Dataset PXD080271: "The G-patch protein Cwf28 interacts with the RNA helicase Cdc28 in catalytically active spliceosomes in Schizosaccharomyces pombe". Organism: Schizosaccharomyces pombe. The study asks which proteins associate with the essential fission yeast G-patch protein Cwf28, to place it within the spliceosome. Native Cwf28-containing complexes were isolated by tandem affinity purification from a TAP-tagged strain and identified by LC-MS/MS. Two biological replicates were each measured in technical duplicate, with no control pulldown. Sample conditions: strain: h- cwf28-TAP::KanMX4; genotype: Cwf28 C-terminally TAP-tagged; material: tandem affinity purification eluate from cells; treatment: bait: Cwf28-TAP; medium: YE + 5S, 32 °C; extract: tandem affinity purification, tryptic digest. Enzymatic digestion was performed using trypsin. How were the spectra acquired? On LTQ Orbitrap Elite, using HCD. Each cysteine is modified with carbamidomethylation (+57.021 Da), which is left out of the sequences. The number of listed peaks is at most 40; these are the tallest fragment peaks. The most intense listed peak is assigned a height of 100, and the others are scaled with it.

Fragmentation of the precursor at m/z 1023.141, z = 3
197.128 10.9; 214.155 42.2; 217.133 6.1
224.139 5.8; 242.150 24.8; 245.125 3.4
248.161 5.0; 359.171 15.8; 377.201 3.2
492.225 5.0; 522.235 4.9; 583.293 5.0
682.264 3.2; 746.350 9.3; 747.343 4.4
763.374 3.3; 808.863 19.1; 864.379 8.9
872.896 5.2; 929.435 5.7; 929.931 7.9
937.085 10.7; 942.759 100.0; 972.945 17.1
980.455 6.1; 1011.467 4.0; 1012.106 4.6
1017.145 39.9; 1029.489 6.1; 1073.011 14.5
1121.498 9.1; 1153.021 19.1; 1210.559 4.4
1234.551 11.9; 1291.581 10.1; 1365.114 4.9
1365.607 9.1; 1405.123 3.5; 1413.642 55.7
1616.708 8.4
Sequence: QLPFNYCSLSLQPFNHPCCLVDETK
Reliability: 0.99
Mods: only the fixed ones; Bonds covered: 16 of 24; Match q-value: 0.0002; Species: Schizosaccharomyces pombe; Neutral mass: 3066.401 Da; Order taken from the database: P13-H16, P17-V21, T24-K25
Assigned peaks:
197.128 10.9 unassigned; 214.155 42.2 a(2); 217.133 6.1 unassigned
224.139 5.8 b(2)-H2O; 242.150 24.8 b(2); 245.125 3.4 unassigned
248.161 5.0 y(2); 359.171 15.8 PFN internal; 377.201 3.2 y(3)
492.225 5.0 y(4); 522.235 4.9 PFNY internal; 583.293 5.0 b(5)-NH3
682.264 3.2 PFNYC internal; 746.350 9.3 b(6)-NH3; 747.343 4.4 unassigned
763.374 3.3 b(6); 808.863 19.1 y(13)++; 864.379 8.9 y(14)-NH3++
872.896 5.2 y(14)++; 929.435 5.7 y(15)++; 929.931 7.9 y(15)++ isotope
937.085 10.7 unassigned; 942.759 100.0 y(23)+++; 972.945 17.1 y(16)++
980.455 6.1 y(24)+++; 1011.467 4.0 unassigned; 1012.106 4.6 unassigned
1017.145 39.9 precursor-H2O+++; 1029.489 6.1 y(17)++; 1073.011 14.5 y(18)++
1121.498 9.1 y(9); 1153.021 19.1 y(19)++; 1210.559 4.4 b(10)
1234.551 11.9 y(20)++; 1291.581 10.1 y(21)++; 1365.114 4.9 y(22)++
1365.607 9.1 y(22)++ isotope; 1405.123 3.5 y(23)-NH3++; 1413.642 55.7 y(23)++
1616.708 8.4 y(13)